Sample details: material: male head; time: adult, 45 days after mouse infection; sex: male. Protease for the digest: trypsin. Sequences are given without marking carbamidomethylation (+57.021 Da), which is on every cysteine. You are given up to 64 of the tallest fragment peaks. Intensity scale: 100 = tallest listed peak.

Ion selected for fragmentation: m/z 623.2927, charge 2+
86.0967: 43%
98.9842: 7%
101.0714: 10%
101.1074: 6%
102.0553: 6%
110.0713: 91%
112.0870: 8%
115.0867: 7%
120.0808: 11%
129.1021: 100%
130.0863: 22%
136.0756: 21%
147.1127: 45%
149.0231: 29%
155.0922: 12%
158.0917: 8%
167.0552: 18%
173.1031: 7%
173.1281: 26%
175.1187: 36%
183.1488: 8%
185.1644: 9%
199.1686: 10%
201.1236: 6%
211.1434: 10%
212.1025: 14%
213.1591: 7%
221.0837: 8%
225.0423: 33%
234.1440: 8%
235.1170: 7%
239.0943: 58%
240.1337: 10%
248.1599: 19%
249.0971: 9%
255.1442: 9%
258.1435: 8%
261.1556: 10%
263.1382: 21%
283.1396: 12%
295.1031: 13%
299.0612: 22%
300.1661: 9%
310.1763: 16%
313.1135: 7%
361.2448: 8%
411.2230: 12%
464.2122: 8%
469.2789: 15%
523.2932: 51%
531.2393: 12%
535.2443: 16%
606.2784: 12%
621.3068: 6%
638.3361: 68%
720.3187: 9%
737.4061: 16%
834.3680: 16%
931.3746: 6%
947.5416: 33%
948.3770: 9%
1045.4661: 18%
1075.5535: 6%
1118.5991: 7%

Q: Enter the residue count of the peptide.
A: Peptide length = 12 residues.

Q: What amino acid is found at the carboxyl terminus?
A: Arginine, written R.

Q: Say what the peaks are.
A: 86.0967: Imm-L/I | 112.0870: Imm-R-17 | 158.0917: y1-17 | 173.1281: a2 | 175.1187: y1 | 201.1236: b2 | 464.2122: y4 | 535.2443: y5 | 606.2784: y6 | 720.3187: y7 | 834.3680: y8 | 931.3746: y9-17 | 1045.4661: y10

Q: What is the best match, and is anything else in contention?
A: SLPNNNAASDSR
Chance of being right: 98%
Probable co-eluting peptide: KGNPIVPHTAGR (2+), giving 300.1661: b3 | 638.3361: y6 | 737.4061: y7 | 947.5416: y9 | 1118.5991: y11